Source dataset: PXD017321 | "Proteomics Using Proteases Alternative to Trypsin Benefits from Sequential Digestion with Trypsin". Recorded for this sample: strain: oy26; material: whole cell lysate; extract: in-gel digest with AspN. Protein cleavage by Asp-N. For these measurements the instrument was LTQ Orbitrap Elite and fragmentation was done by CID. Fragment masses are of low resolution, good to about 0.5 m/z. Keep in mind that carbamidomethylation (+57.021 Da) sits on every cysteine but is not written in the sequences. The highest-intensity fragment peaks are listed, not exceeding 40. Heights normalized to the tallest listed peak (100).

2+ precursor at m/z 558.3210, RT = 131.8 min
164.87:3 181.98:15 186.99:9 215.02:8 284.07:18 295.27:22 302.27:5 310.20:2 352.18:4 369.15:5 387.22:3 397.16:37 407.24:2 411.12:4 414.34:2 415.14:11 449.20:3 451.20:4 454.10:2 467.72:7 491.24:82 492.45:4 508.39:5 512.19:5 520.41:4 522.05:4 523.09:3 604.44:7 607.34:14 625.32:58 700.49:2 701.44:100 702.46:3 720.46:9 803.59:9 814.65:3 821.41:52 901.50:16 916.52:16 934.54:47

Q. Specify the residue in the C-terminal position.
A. Tyrosine, written Y.

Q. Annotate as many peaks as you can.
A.
y1	181.98
a2	186.99
b2	215.02
b3-H2O	284.07
y2	295.27
a4	387.22
b4-H2O	397.16
b4	415.14
y4	491.24
b5	512.19
y5	604.44
b6-H2O	607.34
b6	625.32
y6	701.44
y6 iso1	702.46
b8	821.41
y8	901.50
b9-H2O	916.52
b9	934.54

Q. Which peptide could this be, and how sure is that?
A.
1. DVSLPLPVLY - confident

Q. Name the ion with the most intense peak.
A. m/z 701.44 is due to y6, that is, the last 6 residues (PLPVLY), charge 1+.